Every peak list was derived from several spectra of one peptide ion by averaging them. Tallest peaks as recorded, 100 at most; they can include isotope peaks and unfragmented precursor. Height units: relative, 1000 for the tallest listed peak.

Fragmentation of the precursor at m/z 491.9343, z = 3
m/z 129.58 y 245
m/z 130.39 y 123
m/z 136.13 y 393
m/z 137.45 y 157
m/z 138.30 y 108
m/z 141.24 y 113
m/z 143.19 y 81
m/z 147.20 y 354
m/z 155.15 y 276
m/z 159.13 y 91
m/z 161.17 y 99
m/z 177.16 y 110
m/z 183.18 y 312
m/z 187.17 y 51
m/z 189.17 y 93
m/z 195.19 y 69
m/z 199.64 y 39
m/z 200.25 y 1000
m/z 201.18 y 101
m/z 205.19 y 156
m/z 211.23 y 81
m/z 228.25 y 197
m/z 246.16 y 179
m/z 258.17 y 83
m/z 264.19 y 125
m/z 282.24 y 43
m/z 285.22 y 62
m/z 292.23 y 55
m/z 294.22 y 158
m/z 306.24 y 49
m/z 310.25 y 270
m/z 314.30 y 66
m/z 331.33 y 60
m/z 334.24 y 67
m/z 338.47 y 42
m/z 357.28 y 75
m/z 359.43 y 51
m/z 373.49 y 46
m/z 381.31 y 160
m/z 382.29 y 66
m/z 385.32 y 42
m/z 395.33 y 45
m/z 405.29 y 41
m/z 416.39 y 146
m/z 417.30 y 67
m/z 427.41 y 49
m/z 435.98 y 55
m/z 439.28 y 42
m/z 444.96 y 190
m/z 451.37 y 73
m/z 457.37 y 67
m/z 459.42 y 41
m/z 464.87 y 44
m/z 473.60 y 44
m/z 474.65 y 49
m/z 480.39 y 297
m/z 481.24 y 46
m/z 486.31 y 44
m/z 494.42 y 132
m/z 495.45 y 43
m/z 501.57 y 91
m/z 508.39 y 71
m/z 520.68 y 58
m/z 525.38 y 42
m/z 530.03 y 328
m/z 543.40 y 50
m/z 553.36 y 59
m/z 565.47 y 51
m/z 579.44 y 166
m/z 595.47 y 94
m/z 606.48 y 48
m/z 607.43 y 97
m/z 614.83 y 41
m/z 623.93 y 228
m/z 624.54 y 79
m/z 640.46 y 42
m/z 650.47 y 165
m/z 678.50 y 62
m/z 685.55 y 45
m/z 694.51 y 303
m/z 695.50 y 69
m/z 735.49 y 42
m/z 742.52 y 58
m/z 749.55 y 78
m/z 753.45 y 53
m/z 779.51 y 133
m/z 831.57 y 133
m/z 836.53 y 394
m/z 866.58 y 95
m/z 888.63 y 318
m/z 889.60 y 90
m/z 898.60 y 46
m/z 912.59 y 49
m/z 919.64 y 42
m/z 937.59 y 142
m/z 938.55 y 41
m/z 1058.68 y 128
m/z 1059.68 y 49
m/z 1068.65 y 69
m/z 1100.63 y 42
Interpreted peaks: 147.20 y1 +K; 310.25 y2 +Y; 381.31 y3 +A; 494.42 y4 +L; 607.43 y5 +L; 694.51 y6 +S; 831.57 y7 +H; 888.63 y8 +G; 444.96 y8 2+; 501.57 y9 2+ +L; 1058.68 y10 +G; 530.03 y10 2+; 595.47 y11 2+ +M; 623.93 y12 2+ +G; 228.25 b2 +NL; 285.22 b3 +G; 143.19 b3 2+; 292.23 y2-H2O; 211.23 b2-NH3; 200.25 a2; 136.13 imm Y; 495.45 y4 isotope; 695.50 y6 isotope; 889.60 y8 isotope; 1059.68 y10 isotope
Sequence: NLGMGLGHSLLAYK, secure, 99%
Monoisotopic mass: 1472.7810 Da
Explained intensity: 42%

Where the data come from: Organism: Zea mays. MS2 fragmentation method: HCD. Fragments were measured at unit resolution, so match them within 0.5 m/z.